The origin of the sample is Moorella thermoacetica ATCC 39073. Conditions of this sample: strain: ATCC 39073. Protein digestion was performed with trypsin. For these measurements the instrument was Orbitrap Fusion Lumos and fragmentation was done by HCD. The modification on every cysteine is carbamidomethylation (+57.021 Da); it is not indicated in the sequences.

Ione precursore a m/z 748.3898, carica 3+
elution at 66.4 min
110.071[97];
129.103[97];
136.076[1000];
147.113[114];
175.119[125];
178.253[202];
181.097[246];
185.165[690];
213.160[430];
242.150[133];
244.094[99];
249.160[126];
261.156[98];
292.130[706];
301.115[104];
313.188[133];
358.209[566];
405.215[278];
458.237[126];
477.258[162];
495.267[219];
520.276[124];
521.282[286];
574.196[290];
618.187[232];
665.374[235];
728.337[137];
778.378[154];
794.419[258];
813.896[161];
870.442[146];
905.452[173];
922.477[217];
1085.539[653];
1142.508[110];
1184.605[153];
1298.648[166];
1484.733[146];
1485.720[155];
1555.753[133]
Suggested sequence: VLYQLAAGENVYQEGIHPNK
Estimated probability: 99%
Could also be: none in contention
Chemical formula: C101H155N27O31; Precursor mass error: +4.2 ppm; Share of listed intensity explained: 76%; Cleavages seen: 14 of 19; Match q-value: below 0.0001; Order not shown by the fragments: V1-L2, Y3-Q4, A7-E9, G15-I16
Assignments: 147.113 (y1) | 261.156 (y2) | 358.209 (y3) | 495.267 (y4) | 665.374 (y6) | 794.419 (y7) | 922.477 (y8) | 1085.539 (y9) | 1184.605 (y10) | 1298.648 (y11) | 1555.753 (y14) | 778.378 (y14^2+) | 813.896 (y15^2+) | 870.442 (y16^2+) | 213.160 (b2) | 129.103 (y1-H2O) | 477.258 (y4-H2O) | 905.452 (y8-NH3) | 185.165 (a2) | 242.150 (int. QL) | 244.094 (int. EN) | 292.130 (int. YQ) | 301.115 (int. GEN) | 313.188 (int. QLA) | 405.215 (int. LYQ) | 110.071 (imm(H)) | 136.076 (imm(Y))